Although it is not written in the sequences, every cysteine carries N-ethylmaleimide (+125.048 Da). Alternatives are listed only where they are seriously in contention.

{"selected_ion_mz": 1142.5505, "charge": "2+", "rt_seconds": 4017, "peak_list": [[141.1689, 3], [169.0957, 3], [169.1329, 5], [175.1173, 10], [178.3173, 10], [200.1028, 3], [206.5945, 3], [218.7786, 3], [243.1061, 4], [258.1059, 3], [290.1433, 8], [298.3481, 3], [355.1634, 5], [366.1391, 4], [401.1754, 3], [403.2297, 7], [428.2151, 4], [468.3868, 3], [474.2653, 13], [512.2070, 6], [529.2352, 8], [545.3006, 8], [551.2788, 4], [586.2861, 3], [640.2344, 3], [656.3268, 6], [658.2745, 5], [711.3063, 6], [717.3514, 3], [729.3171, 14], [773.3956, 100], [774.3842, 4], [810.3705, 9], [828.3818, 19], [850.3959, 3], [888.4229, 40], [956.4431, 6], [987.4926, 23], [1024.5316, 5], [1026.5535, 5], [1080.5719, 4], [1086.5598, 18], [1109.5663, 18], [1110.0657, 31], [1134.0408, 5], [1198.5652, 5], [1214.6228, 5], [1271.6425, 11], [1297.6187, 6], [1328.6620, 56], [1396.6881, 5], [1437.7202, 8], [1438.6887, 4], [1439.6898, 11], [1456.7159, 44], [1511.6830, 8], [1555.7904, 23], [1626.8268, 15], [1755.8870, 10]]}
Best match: GGQSAQEAVQGGQVVDPMAALDR [very high]
PTMs: none | Elemental formula: C93H154N30O35S | Theoretical neutral mass: 2283.0914 Da | Mass error: -2.1 ppm | Cleavages seen: 18 of 22
Peaks accounted for: y1 at 175.1173 | y2 at 290.1433 | y3 at 403.2297 | y4 at 474.2653 | y5 at 545.3006 | y7 at 773.3956 | y8 at 888.4229 | y9 at 987.4926 | y10 at 1086.5598 | y11 at 1214.6228 | y12 at 1271.6425 | y13 at 1328.6620 | y14 at 1456.7159 | y15 at 1555.7904 | y16 at 1626.8268 | y17 at 1755.8870 | b3 at 243.1061 | b5 at 401.1754 | b6 at 529.2352 | b7 at 658.2745 | b8 at 729.3171 | b9 at 828.3818 | b10 at 956.4431 | b14 at 1297.6187 | b15 at 1396.6881 | b16 at 1511.6830 | y13-NH3 2+ at 656.3268 | y14-H2O at 1438.6887 | y14-NH3 at 1439.6898 | b6-NH3 at 512.2070 | b8-H2O at 711.3063 | b9-H2O at 810.3705 | precursor-NH3 2+ at 1134.0408 | int AQ at 200.1028 | int QE at 258.1059 | int QEAV at 428.2151

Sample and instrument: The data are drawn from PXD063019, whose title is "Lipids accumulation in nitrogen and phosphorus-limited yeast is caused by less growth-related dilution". The study covers Yarrowia lipolytica and Rhodotorula toruloides. The digest was prepared with trypsin. Fragmentation type: HCD.